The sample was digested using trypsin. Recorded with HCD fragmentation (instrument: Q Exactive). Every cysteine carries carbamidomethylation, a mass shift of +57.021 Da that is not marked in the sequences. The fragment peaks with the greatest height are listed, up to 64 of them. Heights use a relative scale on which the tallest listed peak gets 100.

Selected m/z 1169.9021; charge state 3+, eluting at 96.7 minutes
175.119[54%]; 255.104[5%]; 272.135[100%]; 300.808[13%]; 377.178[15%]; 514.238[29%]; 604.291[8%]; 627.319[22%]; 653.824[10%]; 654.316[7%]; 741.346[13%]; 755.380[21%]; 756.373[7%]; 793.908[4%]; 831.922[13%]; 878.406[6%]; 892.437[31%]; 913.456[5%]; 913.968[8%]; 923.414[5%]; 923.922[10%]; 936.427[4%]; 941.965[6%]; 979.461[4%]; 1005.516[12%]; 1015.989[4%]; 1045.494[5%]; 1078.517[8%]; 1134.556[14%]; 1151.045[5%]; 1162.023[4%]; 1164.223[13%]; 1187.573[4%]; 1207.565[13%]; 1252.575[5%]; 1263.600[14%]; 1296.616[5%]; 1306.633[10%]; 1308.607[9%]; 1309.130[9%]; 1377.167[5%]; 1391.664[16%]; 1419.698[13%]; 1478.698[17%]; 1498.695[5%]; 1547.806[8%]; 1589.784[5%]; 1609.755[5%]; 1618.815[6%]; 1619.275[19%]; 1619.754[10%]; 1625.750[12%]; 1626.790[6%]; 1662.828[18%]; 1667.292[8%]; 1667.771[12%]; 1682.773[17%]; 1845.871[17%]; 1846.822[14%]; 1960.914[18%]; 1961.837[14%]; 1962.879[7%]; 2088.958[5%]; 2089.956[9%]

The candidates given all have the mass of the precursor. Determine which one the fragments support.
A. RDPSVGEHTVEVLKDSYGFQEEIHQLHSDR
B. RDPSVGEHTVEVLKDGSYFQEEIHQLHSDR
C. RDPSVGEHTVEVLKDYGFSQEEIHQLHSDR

Answer: C (RDPSVGEHTVEVLKDYGFSQEEIHQLHSDR).

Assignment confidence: high
Identified fragments: 175.12 [y1], 255.10 [b2-NH3], 272.14 [b2], 377.18 [y3], 514.24 [y4], 604.29 [b11++], 627.32 [y5], 653.82 [b12++], 741.35 [b7], 755.38 [y6], 831.92 [b15++], 878.41 [b8], 892.44 [y7], 913.46 [b16++], 923.41 [y15++], 923.92 [y15++ isotope], 941.97 [b17++], 979.46 [b9], 1005.52 [y8], 1078.52 [b10], 1134.56 [y9], 1151.05 [y19++], 1164.22 [precursor-NH3+++], 1187.57 [b21++], 1207.57 [b11], 1263.60 [y10], 1306.63 [b12], 1308.61 [b23++], 1377.17 [b24++], 1391.66 [y11], 1419.70 [b13], 1478.70 [y12], 1547.81 [b14], 1609.76 [b28++], 1618.82 [y28++], 1625.75 [y13], 1662.83 [b15], 1667.29 [b29++], 1667.77 [y29-NH3++], 1682.77 [y14], 1845.87 [y15], 1960.91 [y16], 2088.96 [y17], 2089.96 [y17 isotope]